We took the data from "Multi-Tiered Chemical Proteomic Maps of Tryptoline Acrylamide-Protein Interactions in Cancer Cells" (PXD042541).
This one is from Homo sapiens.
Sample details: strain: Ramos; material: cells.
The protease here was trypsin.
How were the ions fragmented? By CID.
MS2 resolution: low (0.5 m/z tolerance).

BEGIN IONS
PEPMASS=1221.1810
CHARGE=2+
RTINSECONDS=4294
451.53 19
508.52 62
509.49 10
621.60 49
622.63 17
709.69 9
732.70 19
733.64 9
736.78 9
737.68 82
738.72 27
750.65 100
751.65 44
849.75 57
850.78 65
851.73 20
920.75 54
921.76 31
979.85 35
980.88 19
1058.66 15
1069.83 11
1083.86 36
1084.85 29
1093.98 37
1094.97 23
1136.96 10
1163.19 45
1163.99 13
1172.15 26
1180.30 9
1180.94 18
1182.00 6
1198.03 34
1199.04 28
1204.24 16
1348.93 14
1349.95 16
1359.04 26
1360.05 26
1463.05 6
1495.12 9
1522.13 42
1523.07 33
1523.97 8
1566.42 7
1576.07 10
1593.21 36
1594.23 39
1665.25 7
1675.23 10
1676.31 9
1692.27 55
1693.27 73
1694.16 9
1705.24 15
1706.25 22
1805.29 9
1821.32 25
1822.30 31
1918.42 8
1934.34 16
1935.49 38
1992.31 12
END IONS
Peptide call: (tmtpro)-K(tmtpro)LENC(triox)NYAVELGK(tmtpro) 0.90
Calculated monoisotopic mass: 2440.3453 Da
Precursor error: +0.9 ppm
Intensity explained: 66%
Observed mass: 2440.347 Da
Order taken from the database: none
Fragment matches: 451.53 = y1, 508.52 = y2, 509.49 = y2 M+1, 621.60 = y3, 622.63 = y3 M+1, 709.69 = a1, 732.70 = y4-H2O, 737.68 = b1, 738.72 = b1 M+1, 750.65 = y4, 751.65 = y4 M+1, 849.75 = y5, 850.78 = b2, 851.73 = b2 M+1, 920.75 = y6, 921.76 = y6 M+1, 979.85 = b3, 980.88 = b3 M+1, 1083.86 = y7, 1084.85 = y7 M+1, 1093.98 = b4, 1094.97 = b4 M+1, 1180.94 = y8-NH3, 1182.00 = y8-NH3 M+1, 1198.03 = y8, 1199.04 = y8 M+1, 1348.93 = y9, 1359.04 = b6, 1360.05 = b6 M+1, 1463.05 = y10, 1522.13 = b7, 1523.07 = b7 M+1, 1576.07 = b8-NH3, 1705.24 = y12, 1934.34 = b11